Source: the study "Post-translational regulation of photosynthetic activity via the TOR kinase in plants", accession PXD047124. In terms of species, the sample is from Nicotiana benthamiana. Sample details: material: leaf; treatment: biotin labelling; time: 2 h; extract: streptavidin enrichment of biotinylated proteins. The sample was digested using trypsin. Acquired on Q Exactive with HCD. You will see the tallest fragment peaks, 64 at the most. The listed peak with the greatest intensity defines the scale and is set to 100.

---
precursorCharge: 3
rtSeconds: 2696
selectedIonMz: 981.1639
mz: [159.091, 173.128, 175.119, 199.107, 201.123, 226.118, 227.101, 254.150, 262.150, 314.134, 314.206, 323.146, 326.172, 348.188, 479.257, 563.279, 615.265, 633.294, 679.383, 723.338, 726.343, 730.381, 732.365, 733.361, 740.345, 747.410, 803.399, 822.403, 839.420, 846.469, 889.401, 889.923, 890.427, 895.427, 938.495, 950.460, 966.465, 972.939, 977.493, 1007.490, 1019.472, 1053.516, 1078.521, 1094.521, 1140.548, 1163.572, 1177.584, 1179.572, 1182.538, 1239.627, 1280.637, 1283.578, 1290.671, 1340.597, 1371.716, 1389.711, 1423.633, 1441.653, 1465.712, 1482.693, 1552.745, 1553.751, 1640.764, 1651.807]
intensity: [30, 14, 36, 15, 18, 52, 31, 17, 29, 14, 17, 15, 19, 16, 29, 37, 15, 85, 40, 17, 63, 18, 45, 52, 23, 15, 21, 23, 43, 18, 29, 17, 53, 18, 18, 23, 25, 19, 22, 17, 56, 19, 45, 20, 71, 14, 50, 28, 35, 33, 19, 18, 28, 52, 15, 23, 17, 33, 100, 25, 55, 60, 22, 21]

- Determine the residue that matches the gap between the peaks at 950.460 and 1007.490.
  The two peaks differ by 57.030; this matches glycine (G), residue mass 57.021.

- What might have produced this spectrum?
  ALSSAYM[+15.9949]PIGAVLVSPEVSDVIYSQSNK (confidence 99%)

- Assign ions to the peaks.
  b3-H2O 254.15
int. SPE 314.13
int. PEV 326.17
y3 348.19
y5 563.28
y6 726.34
y13(2+) 733.36
y7-NH3 822.40
y7 839.42
y8 938.50
b9 950.46
b10 1007.49
y9 1053.52
b11 1078.52
y10 1140.55
b12 1177.58
y11 1239.63
b13 1290.67
b14-H2O 1371.72
y13 1465.71
y14 1552.75
y14 isotope 1553.75
y15 1651.81

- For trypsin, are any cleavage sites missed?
  None.

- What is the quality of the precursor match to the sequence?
  Referenced to the computed m/z of 981.1670, the error is -3.1 ppm.

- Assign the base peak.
  The signal at m/z 1465.712 is annotated y13: the last 13 residues (PEVSDVIYSQSNK), charge 1+.